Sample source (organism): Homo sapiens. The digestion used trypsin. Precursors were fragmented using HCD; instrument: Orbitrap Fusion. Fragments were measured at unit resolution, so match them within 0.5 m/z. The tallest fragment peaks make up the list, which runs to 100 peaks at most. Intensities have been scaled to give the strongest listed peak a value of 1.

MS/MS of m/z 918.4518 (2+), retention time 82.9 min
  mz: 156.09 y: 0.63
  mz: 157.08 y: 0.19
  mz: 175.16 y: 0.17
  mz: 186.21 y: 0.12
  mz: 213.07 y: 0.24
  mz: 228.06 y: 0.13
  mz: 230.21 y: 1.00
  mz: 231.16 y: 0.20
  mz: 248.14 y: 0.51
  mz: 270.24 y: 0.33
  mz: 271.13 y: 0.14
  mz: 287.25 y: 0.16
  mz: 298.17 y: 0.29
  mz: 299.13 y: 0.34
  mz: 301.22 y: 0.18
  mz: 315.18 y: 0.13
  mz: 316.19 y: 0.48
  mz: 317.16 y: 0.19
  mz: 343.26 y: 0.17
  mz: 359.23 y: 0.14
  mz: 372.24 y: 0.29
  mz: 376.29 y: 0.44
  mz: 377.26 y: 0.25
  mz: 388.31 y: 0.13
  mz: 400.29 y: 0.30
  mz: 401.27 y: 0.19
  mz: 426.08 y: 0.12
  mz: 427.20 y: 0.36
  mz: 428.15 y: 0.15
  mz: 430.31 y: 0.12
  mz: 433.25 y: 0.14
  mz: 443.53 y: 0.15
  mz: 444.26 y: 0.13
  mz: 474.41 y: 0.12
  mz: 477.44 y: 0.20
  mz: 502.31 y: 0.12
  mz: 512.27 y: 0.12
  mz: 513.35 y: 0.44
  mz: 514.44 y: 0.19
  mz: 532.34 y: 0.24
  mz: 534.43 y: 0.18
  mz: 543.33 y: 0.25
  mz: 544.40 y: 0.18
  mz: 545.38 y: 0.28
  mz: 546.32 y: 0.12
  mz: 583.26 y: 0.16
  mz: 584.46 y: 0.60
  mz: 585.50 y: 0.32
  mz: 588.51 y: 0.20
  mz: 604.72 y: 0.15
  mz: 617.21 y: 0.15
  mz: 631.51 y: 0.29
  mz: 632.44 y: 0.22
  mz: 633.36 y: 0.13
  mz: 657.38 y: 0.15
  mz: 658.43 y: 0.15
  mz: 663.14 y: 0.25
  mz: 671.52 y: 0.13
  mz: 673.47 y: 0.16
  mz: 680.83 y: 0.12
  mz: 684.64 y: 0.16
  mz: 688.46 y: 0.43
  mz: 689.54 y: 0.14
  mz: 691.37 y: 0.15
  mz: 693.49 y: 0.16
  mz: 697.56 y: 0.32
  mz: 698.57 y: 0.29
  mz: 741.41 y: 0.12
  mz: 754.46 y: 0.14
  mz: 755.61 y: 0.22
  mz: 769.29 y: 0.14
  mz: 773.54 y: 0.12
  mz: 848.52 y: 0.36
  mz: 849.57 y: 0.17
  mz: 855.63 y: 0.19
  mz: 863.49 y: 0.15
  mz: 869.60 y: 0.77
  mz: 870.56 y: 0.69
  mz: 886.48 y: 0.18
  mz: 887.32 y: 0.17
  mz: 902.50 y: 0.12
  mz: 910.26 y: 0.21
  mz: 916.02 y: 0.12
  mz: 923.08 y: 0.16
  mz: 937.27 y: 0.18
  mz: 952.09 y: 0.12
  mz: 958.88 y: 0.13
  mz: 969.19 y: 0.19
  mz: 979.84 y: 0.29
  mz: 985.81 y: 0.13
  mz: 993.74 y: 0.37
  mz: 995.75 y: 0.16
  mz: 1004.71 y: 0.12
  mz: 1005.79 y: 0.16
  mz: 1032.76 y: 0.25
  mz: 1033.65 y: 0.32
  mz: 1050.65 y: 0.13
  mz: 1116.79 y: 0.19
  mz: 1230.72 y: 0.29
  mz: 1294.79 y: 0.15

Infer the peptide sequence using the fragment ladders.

Precursor at m/z 918.4518 and 2+, hence neutral mass 1834.889 Da.

y series, C-terminal residue first, counted from water plus a proton (19.018):
y1 156.09: +137.07 = H
y2 316.19: +160.10 = C(+57.02)
y3 444.26: +128.07 = Q
y4 543.33: +99.07 = V
y5 657.38: +114.05 = N
Taking the last y ion from MH+ leaves 1178.52 = an unread stretch

b ladder, read from the N-terminal end, beginning with a proton (1.007):
b1 287.25: +286.24 = G with the terminal +229.16
b2 400.29: +113.04 = L/I
b3 513.35: +113.06 = L/I
b4 584.46: +71.11 = A
b5 697.56: +113.10 = L/I
b6 754.46: +56.90 = G
b7 869.60: +115.14 = D

Across the two ladders, b 869.60 to the complement of y 657.38: 309.92 = a gap that may be F + Y, or M(+15.99) + Y (this step gives no order)

What the steps support is (+229.16)-GLLALGD<gap 309.92>NVQC(+57.02)H; they leave the rest open. Each L may be isoleucine.

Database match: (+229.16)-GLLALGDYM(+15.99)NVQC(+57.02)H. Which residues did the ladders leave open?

The gap of 309.92 is YM(+15.99), calculated 310.099.
The peptide's calculated mass is 1834.891 Da.

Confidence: 0.99
Matched peaks:
  156.09 y1
  287.25 b1
  298.17 y2-H2O
  316.19 y2
  372.24 a2
  400.29 b2
  427.20 y3-NH3
  444.26 y3
  513.35 b3
  514.44 b3 M+1
  543.33 y4
  584.46 b4
  657.38 y5
  697.56 b5
  754.46 b6
  869.60 b7